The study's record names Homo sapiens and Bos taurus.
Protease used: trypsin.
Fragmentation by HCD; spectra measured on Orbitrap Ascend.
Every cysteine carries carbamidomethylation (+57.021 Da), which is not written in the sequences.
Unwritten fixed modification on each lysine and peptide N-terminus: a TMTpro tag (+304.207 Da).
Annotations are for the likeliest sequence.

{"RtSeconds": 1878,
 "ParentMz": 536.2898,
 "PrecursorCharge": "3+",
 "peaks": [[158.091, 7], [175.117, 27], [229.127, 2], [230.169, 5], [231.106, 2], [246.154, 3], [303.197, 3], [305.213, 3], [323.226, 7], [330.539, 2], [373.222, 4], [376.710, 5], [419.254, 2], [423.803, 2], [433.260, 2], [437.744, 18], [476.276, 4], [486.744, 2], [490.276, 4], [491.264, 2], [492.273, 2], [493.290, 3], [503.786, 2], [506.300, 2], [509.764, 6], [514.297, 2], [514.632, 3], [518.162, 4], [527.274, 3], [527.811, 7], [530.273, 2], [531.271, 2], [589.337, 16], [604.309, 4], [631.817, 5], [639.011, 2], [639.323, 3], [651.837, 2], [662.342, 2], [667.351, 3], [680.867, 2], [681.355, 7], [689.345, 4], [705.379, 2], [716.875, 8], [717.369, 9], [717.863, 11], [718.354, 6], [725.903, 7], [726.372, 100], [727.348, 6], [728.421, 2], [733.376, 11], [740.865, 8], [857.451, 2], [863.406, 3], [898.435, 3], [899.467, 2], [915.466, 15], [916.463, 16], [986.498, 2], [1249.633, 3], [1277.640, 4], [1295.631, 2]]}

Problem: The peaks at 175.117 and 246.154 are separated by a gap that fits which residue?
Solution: Peak-to-peak difference 71.037; matches alanine (A), residue mass 71.037.

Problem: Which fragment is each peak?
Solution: y1 +R 175.117, y2 +A 246.154, y5 +PFV 589.337, y6 2+ +R 373.222, y7 2+ +E 437.744, b2 +GG 419.254, b3 +G 476.276, b5 +QE 733.376, b7 2+ +ER 509.764, b9 2+ +PF 631.817, b10 2+ +V 681.355, b11 2+ +A 716.875, y1-NH3 158.091, y2-NH3 229.127, y6-NH3 728.421, y7-NH3 857.451, y8-NH3 986.498, a5 705.379, intact tag 305.213

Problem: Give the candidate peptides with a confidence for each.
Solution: {"GGGQEERPFVAR": "very strong, 99%"}

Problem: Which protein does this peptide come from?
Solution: Ketosamine-3-kinase (FN3KRP, Q9HA64, Homo sapiens), residues 131 to 142.

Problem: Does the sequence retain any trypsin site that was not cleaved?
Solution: Zero.

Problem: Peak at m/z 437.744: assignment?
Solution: Ion: y7 2+. m/z: 437.744. Corresponds to the last 7 residues (ERPFVAR), charge 2+.

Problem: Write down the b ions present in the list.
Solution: b2, b3, b5, b7, b9, b10 and b11.